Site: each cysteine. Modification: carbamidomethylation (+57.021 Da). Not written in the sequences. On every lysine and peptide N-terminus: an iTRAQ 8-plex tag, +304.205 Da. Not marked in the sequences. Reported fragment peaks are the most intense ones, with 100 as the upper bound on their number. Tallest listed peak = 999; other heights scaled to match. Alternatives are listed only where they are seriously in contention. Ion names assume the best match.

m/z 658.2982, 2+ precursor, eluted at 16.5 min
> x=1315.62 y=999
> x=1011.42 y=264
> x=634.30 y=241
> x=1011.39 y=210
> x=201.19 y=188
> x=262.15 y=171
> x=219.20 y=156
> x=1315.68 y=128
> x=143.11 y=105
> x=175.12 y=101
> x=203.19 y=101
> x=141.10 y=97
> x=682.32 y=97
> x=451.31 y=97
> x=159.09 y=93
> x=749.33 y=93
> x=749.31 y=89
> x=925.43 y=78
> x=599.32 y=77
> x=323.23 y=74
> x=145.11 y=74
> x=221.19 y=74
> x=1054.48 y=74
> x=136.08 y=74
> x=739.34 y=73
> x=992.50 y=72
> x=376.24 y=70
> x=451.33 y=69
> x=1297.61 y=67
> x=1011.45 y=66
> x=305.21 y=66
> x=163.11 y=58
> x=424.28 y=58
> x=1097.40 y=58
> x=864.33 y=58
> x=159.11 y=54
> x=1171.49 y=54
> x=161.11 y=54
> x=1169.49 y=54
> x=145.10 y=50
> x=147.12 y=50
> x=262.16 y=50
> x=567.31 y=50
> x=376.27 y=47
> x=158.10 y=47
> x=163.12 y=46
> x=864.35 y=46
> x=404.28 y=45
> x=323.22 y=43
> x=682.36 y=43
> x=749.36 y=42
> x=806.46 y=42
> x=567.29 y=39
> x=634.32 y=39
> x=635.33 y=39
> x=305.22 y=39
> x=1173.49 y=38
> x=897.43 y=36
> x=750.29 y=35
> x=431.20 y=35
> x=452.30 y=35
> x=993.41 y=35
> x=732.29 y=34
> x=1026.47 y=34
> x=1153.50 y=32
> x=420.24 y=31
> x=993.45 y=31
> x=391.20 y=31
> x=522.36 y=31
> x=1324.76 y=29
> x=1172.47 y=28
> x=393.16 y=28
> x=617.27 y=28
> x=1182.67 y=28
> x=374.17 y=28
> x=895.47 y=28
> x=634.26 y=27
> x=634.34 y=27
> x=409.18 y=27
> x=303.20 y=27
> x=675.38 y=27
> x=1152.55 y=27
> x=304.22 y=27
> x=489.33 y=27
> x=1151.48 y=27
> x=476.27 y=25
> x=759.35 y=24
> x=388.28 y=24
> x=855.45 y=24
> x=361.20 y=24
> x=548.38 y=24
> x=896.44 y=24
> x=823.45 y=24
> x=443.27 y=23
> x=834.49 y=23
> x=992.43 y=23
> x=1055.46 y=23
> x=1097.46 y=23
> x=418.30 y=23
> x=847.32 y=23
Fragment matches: y2 262.15 | y3 391.20 | y5 634.30 | y6 749.33 | y7 864.35 | b2 567.31 | b5 925.43 | b6 1054.48 | y3-17 374.17 | y5-17 617.27 | y6-17 732.29 | y7-17 847.32 | a1 424.28 | imm. W 159.09
Hits: {"FDDGWESR": "90%"}
Precursor mass error: -25.0 ppm | Cleavages seen: 5 of 7 | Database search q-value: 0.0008 | Measured neutral mass: 1314.582 Da | Residues whose order the peaks leave open: G4-W5, S7-R8

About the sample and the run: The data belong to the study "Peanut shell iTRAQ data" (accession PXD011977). Source species: Arachis hypogaea. The sample: run type: fraction series; material: shell; extract: high-pH reversed-phase peptide fraction; itraq channels: mixed treatment conditions. Protein digestion was performed with trypsin. Mass spectrometer used: TripleTOF 5600.